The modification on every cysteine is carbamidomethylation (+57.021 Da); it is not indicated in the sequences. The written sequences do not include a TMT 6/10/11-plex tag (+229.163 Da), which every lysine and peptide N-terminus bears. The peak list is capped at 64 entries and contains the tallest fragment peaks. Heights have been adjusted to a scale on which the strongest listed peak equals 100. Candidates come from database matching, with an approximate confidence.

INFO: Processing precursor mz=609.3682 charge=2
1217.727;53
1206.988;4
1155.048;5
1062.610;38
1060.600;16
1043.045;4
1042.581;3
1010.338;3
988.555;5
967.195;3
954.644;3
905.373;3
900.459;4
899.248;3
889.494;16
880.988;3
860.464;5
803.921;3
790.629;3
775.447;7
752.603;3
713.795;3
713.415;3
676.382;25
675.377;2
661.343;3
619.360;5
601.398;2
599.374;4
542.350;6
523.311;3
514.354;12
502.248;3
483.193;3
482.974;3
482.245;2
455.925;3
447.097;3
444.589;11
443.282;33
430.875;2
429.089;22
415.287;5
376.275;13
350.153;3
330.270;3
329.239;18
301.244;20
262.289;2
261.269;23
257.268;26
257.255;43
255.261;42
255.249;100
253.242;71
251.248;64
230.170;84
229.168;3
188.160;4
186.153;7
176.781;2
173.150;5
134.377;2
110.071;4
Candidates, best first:
- VNVGGGEK (99%)
Modified residues: only the fixed ones
Matched intensity: 34%
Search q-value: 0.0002
Neutral mass: 1216.722 Da
Order not fixed by the main ion series: none
Fragment ions: 230.170 tag ion; 1217.727 prec; 443.282 b2; 676.382 y5; 301.244 a1; 329.239 b1; 889.494 y7; 376.275 y1; 514.354 a3; 775.447 y6; 542.350 b3; 619.360 y4; 415.287 a2; 599.374 b4; 713.415 b6

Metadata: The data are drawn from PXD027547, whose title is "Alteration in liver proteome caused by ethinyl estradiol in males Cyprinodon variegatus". Species sampled: Cyprinodon variegatus. Sample details: run type: fraction series; material: liver; sex: male; TMT mix: 5 ethinyl estradiol 100 ng/L pools and 5 solvent control (DMSO) pools; time: 7 days exposure. Enzyme: trypsin. Measured on LTQ Orbitrap Elite.